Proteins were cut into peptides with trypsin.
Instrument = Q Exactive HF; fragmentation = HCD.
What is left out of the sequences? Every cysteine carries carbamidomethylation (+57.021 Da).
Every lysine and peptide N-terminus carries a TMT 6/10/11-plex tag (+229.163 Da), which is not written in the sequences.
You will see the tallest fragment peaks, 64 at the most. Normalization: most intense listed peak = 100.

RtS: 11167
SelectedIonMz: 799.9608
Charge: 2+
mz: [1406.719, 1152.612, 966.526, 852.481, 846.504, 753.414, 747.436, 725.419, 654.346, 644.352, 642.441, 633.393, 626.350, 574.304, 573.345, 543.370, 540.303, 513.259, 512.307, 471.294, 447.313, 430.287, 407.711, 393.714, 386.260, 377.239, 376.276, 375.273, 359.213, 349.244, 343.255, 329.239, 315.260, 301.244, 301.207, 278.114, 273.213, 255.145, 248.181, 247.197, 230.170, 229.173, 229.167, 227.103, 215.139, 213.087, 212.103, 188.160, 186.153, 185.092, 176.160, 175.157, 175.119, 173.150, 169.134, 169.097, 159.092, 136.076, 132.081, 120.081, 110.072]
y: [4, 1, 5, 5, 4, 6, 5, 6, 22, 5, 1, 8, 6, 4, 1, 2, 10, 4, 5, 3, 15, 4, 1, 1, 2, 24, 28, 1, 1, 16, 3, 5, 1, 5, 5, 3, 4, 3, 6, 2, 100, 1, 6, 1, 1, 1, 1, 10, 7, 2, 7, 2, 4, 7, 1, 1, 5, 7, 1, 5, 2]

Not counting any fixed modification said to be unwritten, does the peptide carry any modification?
No, none to report.

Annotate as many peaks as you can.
{"120.081": "F immonium", "136.076": "Y immonium", "159.092": "W immonium", "230.170": "tag ion", "278.114": "internal YN", "349.244": "a1", "376.276": "y1", "377.239": "b1", "430.287": "y2-NH3", "447.313": "y2", "512.307": "a2", "540.303": "b2", "626.350": "a3", "633.393": "y3", "654.346": "b3", "725.419": "a4", "747.436": "y4", "753.414": "b4", "846.504": "y5", "852.481": "b5", "966.526": "b6", "1152.612": "b7"}

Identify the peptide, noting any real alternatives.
{"FYNVVNWAK": "99%"}